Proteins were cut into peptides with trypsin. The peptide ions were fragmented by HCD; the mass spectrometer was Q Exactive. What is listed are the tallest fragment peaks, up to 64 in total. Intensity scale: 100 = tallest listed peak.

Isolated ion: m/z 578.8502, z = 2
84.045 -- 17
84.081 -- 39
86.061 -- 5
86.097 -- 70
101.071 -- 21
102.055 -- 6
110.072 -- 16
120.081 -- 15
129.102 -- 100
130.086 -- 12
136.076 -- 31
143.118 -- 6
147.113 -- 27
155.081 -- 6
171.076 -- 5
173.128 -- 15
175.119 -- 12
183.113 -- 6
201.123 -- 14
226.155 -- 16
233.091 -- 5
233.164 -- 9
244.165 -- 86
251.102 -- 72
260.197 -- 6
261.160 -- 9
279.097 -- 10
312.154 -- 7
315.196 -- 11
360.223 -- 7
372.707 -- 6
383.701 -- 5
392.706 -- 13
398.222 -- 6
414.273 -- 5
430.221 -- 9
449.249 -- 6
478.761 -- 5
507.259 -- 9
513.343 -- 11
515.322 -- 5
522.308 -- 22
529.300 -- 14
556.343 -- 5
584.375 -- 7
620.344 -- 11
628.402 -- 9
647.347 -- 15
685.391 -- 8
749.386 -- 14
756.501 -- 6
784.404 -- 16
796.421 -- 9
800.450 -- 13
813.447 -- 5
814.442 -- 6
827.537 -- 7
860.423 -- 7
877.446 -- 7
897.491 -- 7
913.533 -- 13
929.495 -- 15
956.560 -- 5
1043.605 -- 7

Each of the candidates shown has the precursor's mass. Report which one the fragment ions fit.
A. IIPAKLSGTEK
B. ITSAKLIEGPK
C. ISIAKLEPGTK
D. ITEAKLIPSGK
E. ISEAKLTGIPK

ISEAKLTGIPK, labeled E. In terms of matched b and y ions, the counts are 3 for A, 6 for B, 6 for C, 3 for D and 14 for E.

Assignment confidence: 99%
Fragment ions: Imm-E-H2O = 84.05, Imm-K-NH3 = 84.08, Imm-L/I = 86.10, Imm-E = 102.06, y1-H2O = 129.10, y1-NH3 = 130.09, y1 = 147.11, a2 = 173.13, b2-H2O = 183.11, b2 = 201.12, y2-H2O = 226.16, y2 = 244.17, b3-H2O = 312.15, y4 = 414.27, y5 = 515.32, y10++ = 522.31, b5 = 529.30, y6 = 628.40, y7 = 756.50, b8 = 800.45, y8 = 827.54, b9 = 913.53, y9 = 956.56, y10 = 1043.61
Probably mixed in: DYQELM(+15.99)NVK, 2+, precursor 578.27. Ions: b2 = 279.10, y3 = 360.22, y4 = 507.26, y5 = 620.34, y6 = 749.39, y7 = 877.45